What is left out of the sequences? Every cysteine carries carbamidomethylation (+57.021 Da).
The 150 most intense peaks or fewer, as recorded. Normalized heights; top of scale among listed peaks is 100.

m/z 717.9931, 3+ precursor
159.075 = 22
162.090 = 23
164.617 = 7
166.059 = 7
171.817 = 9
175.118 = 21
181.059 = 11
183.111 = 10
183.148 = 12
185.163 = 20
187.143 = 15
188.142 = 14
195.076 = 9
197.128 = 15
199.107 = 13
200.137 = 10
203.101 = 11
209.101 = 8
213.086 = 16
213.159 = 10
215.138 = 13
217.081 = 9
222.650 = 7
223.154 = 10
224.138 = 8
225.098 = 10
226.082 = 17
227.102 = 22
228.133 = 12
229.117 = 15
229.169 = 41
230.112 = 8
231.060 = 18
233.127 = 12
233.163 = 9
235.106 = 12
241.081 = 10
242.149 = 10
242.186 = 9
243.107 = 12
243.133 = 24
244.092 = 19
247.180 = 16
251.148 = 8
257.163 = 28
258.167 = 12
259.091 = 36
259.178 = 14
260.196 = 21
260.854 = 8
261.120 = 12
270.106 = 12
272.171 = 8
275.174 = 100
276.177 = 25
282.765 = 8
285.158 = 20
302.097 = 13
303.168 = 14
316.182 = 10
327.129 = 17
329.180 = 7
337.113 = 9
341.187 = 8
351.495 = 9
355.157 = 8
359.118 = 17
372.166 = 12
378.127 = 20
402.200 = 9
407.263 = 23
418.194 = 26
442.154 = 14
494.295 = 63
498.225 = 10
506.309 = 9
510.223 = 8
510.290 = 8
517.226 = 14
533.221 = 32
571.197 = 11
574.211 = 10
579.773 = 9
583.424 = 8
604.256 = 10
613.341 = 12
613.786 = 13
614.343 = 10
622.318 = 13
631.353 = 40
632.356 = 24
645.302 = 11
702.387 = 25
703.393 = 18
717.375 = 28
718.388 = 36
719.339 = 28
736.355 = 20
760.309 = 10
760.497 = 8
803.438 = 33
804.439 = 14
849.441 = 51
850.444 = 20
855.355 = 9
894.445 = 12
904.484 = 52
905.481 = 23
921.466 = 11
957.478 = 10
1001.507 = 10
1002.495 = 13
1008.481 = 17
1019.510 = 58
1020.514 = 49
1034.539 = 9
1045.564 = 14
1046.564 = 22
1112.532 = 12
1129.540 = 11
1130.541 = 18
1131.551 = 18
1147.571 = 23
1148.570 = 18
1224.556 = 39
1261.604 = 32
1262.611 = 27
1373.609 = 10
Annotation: y(2) (260.196), y(3) (407.263), y(4) (494.295), y(5) (631.353), y(5)^2 (316.182), y(6) (702.387), y(7) (803.438), y(8) (904.484), y(9) (1019.510), y(10) (1147.571), y(11) (1261.604), b(2) (303.168), b(3) (418.194), b(4) (533.221), b(5) (604.256), y(2)-18 (242.186), y(5)-18 (613.341), y(9)-18 (1001.507), y(10)-17 (1130.541), b(2)-18 (285.158), a(2) (275.174), AGT internal (230.112), DAG internal (244.092), DDA internal (302.097), DDAG internal (359.118), HSF internal (372.166), FDD internal (378.127), a(2) isotope (276.177), y(5)-18 isotope (614.343), y(5) isotope (632.356), y(6) isotope (703.393), y(7) isotope (804.439), y(8) isotope (905.481), y(9) isotope (1020.514), y(10)-17 isotope (1131.551), y(10) isotope (1148.570), y(11) isotope (1262.611)
Peptide candidates:
1) (+42.01)-IFDDAGTENQDTTAHSFLK (strong, 90%)
Modified residues: acetylation on the N-terminus
Intensity explained: 42%
Bond coverage: 14 of 18
Protein match: Uracil phosphoribosyltransferase (Fjoh_1042, A5FL50)
Residues: 58-76
Organism: Flavobacterium johnsoniae
Order taken from the database: I1-F2, G6-E8, L18-K19

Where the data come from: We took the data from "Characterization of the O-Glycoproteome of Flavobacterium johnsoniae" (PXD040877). Taxon: Flavobacterium johnsoniae UW101. Experimental condition: strain: UW101; material: soluble fraction; extract: SDS-PAGE gel bands, trypsin digest. Proteins were subjected to digestion with trypsin. Analysis was carried out on Orbitrap Fusion Lumos.